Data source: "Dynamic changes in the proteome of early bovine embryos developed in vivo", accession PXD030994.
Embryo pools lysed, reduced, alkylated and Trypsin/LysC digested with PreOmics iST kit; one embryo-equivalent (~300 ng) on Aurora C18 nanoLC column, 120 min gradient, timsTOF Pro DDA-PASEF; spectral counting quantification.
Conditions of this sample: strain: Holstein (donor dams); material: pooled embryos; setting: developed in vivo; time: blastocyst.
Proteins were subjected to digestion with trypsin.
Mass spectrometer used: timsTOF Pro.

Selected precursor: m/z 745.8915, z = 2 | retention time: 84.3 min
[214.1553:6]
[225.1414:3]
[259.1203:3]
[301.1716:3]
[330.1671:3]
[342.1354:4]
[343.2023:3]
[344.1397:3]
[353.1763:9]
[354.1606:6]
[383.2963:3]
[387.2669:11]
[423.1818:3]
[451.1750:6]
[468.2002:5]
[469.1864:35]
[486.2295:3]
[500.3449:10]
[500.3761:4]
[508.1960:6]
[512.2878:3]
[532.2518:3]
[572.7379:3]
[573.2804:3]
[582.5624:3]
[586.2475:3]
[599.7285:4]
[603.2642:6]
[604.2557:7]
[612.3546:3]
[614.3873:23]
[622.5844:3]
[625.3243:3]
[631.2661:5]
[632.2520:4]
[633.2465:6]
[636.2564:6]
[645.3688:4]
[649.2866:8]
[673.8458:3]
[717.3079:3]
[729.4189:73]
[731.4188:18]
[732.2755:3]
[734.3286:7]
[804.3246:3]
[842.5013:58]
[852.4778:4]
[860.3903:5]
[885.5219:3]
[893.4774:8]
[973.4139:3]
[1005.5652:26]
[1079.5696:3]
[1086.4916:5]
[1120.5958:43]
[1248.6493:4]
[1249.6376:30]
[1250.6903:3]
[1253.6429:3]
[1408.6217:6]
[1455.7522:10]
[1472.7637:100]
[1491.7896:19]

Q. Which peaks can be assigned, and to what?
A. 729.4189 [y6], 842.5013 [y7], 1120.5958 [y9], 469.1864 [b4-NH3], 1249.6376 [y10], 1005.5652 [y8], 614.3873 [y5], 387.2669 [y3], 500.3449 [y4], 353.1763 [b3-H2O], 649.2866 [b5], 214.1553 [a2], 354.1606 [b3-NH3], 1086.4916 [b9-H2O], 468.2002 [b4-H2O], 631.2661 [b5-H2O], 632.2520 [b5-NH3], 343.2023 [a3], 625.3243 [y10++], 973.4139 [b8-H2O]

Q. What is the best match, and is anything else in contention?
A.
* QLEDYIDNLLVR - 0.99

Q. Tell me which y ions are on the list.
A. y3, y4, y5, y6, y7, y8, y9 and y10.